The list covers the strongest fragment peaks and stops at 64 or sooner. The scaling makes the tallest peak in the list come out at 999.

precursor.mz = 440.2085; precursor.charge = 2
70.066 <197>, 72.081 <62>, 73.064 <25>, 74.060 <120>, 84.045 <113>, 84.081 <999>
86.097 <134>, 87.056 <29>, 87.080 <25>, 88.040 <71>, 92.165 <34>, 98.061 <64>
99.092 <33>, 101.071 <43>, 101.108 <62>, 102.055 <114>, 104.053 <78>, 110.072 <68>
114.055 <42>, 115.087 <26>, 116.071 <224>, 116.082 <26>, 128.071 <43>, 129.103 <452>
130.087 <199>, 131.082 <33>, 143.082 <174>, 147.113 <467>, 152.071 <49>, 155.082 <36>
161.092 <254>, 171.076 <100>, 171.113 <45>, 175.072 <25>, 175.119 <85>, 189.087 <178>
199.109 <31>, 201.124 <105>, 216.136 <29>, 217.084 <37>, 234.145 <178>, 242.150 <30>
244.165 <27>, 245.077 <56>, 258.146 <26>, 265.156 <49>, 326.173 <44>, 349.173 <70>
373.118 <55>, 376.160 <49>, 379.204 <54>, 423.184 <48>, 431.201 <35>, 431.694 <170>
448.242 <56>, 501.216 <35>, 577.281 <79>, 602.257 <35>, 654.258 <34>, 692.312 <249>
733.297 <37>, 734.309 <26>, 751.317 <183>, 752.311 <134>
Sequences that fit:
1. KPC[Carbamidomethyl]DTMK (confident, 98%)
Modifications: carbamidomethylation on C3 | Formula: C35H62N10O12S2 | Error: +3.9 ppm | Matched intensity: 50% | Cleavages seen: 5 of 6 | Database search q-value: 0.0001 | Measured neutral mass: 878.402 Da | Stretches of unproven order: C3-D4
Peak assignments: Imm-P 70.066, Imm-T 74.060, Imm-K-17 84.081, Imm-D 88.040, a1 101.108, Imm-M 104.053, y1-18 129.103, y1-17 130.087, y1 147.113, internal PC[Carbamidomethyl]D 373.118, y6^2+ 376.160, y3 379.204, precursor-18^2+ 431.201, precursor-17^2+ 431.694, b4 501.216, b5 602.257, y5 654.258, b6 733.297, y6 751.317

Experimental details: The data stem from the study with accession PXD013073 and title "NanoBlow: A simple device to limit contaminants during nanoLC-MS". The sample analysed here came from Mus musculus. Recorded for this sample: material: brain tryptic digest; dose: 100 ng peptide injected. The peptides result from digestion with trypsin. Fragment spectra were generated by HCD and measured on Q Exactive.